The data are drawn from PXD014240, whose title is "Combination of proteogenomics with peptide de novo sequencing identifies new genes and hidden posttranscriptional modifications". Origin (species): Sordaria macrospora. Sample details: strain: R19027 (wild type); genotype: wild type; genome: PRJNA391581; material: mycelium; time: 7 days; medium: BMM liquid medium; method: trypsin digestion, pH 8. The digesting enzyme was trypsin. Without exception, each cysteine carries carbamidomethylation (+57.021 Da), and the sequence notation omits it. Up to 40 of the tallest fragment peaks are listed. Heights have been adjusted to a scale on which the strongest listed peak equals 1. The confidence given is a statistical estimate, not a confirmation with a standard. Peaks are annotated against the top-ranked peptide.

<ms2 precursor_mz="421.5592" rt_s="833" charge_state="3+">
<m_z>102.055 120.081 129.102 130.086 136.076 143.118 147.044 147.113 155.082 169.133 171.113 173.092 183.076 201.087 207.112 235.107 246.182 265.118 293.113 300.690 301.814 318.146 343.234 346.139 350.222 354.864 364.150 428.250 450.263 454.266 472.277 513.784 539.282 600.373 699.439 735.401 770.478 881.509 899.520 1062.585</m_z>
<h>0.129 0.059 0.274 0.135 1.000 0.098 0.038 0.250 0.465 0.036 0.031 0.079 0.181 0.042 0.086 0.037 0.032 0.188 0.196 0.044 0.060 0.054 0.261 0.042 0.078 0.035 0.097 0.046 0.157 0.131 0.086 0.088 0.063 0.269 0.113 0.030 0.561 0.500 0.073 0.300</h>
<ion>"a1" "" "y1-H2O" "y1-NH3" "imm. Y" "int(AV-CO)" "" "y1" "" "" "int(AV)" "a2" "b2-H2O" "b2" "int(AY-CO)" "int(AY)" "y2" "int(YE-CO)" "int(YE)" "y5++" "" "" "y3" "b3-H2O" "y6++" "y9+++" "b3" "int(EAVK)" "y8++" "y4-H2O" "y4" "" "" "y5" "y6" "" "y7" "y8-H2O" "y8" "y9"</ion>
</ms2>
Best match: EAYEAVKEPVK
Estimated confidence: confident
Modifications: none; Molecular formula: C57H91N13O19; Precursor mass error: +0.3 ppm; Share of listed intensity explained: 86%; Bonds covered: 9 of 10; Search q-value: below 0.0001; Taxon: Sordaria macrospora